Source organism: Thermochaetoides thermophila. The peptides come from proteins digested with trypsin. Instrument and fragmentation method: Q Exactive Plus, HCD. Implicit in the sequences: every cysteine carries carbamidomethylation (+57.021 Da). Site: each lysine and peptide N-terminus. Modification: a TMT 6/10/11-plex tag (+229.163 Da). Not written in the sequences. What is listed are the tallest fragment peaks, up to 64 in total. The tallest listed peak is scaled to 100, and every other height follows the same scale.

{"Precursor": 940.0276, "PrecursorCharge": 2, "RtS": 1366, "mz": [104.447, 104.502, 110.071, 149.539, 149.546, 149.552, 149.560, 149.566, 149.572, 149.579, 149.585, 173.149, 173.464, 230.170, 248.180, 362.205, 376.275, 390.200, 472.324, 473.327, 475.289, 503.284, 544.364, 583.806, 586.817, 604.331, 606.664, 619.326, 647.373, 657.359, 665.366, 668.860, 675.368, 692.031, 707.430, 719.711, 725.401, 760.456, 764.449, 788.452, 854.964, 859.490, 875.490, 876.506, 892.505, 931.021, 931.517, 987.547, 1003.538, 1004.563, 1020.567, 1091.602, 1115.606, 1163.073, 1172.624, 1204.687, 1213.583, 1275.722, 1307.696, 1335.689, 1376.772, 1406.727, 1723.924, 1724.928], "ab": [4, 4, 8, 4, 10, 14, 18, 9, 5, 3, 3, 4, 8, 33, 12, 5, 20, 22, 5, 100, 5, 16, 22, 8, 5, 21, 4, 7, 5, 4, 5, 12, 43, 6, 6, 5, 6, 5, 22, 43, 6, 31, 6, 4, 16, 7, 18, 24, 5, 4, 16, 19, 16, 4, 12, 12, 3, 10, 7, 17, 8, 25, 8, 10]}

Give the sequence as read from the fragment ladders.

Precursor: m/z 940.0276; charge: 2+; neutral mass: 1878.041 Da.

Stepping through the y ions from the C-terminus, beginning from water plus a proton (19.018):
y1 376.275: +357.257 = K(+229.16)
y2 473.327: +97.052 = P
y3 544.364: +71.037 = A
y4 707.430: +163.066 = Y
y5 764.449: +57.019 = G
y6 892.505: +128.056 = Q
y7 1020.567: +128.062 = Q
y8 1091.602: +71.035 = A
y9 1204.687: +113.085 = L/I
y10 1275.722: +71.035 = A
y11 1376.772: +101.050 = T
Last y ion to whole peptide (MH+): 502.28 = a gap that may be C(+57.02) + L/I, or S + W, after taking off the terminal +229.16 (this step gives no order)

b series from the N-terminal end, starting value H+ (1.007):
b1 390.200: +389.193 = C(+57.02) with the terminal +229.16
b2 503.284: +113.084 = L/I
b3 604.331: +101.047 = T
b4 675.368: +71.037 = A
b5 788.452: +113.084 = L/I
b6 859.490: +71.038 = A
b7 987.547: +128.057 = Q
b8 1115.606: +128.059 = Q
b9 1172.624: +57.018 = G
b10 1335.689: +163.065 = Y
b11 1406.727: +71.038 = A
Subtracting water and the last b ion from MH+: 454.31 = a gap that may be K(+229.16) + P (this step gives no order)

The peptide CLTALAQQGYAPK is the match, with a theoretical mass of 1878.044 Da. Note that the steps do not separate L from I.

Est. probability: 99%
Ions assigned:
230.170: tag ion
362.205: a1
376.275: y1
390.200: b1
473.327: y2
475.289: a2
503.284: b2
544.364: y3
604.331: b3
647.373: a4
657.359: b4-H2O
675.368: b4
707.430: y4
760.456: a5
764.449: y5
788.452: b5
859.490: b6
892.505: y6
931.021: prec-H2O 2+
931.517: prec-NH3 2+
987.547: b7
1003.538: y7-NH3
1020.567: y7
1091.602: y8
1115.606: b8
1172.624: b9
1204.687: y9
1275.722: y10
1307.696: a10
1335.689: b10
1376.772: y11
1406.727: b11